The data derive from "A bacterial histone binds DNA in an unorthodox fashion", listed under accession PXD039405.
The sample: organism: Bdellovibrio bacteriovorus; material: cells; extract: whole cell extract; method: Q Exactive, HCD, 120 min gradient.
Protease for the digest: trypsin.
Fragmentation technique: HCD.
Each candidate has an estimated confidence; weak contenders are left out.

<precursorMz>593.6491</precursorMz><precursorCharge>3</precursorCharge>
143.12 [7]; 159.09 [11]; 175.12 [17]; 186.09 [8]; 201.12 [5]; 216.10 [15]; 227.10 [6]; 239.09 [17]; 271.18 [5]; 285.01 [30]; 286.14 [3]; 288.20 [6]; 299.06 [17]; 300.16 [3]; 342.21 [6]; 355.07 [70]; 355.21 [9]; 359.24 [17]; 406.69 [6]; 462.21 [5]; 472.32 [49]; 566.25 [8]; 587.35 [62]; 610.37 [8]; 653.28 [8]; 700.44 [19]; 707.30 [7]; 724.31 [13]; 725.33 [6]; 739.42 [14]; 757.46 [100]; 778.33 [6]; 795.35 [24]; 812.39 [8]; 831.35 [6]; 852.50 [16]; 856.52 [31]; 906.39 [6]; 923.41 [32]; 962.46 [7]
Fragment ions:
y1	175.12
y2	288.20
y3	359.24
y4	472.32
y5	587.35
y6	700.44
y7	757.46
y8	856.52
b2	186.09
b5	566.25
b6	653.28
b8	795.35
b9	923.41
b9++	462.21
y2-NH3	271.18
y3-NH3	342.21
b8-NH3	778.33
b9-NH3	906.39
internal GLD	286.14
internal DIA	300.16
immonium W	159.09
Peptide call: ANWGHSAAQVGLDIAIR [0.95]
Mods: none
Elemental formula: C78H123N25O23
Calculated mass: 1777.9224 Da
Matched intensity: 62%